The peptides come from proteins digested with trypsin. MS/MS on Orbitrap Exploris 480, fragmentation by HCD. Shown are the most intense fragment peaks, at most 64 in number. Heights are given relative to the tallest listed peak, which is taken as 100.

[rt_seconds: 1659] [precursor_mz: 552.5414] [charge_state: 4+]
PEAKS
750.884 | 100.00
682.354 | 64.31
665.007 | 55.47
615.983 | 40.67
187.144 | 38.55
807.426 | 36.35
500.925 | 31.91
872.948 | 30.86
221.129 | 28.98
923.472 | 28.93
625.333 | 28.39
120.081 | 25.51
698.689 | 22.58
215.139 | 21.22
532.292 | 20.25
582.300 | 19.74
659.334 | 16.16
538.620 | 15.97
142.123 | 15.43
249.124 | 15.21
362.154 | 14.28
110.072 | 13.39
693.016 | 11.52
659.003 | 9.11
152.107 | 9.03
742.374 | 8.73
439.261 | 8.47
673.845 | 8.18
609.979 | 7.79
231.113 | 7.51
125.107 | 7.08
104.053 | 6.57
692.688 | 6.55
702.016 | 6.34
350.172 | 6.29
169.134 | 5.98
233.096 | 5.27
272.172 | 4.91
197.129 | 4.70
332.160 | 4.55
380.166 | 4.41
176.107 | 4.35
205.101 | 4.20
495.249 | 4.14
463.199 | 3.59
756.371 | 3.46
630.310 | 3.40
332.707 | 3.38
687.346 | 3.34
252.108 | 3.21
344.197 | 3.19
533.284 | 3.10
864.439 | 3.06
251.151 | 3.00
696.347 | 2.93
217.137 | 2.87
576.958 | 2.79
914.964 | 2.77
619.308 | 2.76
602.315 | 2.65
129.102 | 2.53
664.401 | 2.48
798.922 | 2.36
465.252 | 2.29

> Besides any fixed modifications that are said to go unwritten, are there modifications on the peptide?
No, none to report.

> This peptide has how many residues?
Peptide length = 18 residues.

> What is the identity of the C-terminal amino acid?
That is arginine (R).

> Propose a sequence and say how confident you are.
{"LTFTMIHNWGENVHVRPR": "99%"}

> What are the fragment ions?
750.884	y12^2+
682.354	y11^2+
665.007	y16^3+
615.983	y15^3+
187.144	a2
807.426	y13^2+
500.925	y12^3+
872.948	y14^2+
221.129	internal TF-CO
923.472	y15^2+
625.333	y10^2+
120.081	imm(F)
698.689	y17^3+
215.139	b2
532.292	y9^2+
582.300	y14^3+
538.620	y13^3+
249.124	internal TF
362.154	internal FTM-H2O
110.072	imm(H)
742.374	y12-NH3^2+
439.261	y7^2+
673.845	y11-NH3^2+
231.113	internal TF-H2O
104.053	imm(M)
350.172	internal TFT
233.096	internal TM
272.172	y2
197.129	b2-H2O
332.160	internal TFT-H2O
380.166	internal FTM
205.101	internal TM-CO
332.707	y5^2+
252.108	internal HN
344.197	b3-H2O
864.439	y14-NH3^2+
251.151	internal IH
914.964	y15-NH3^2+
664.401	y5

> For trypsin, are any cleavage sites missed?
The peptide contains none.

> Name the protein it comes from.
SUF system FeS cluster assembly SufBD core domain-containing protein (MMP1169, Q6LY24, Methanococcus maripaludis), residues 201 to 218.

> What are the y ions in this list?
y2, y5, y7, y9, y10, y11, y12, y13, y14, y15, y16 and y17.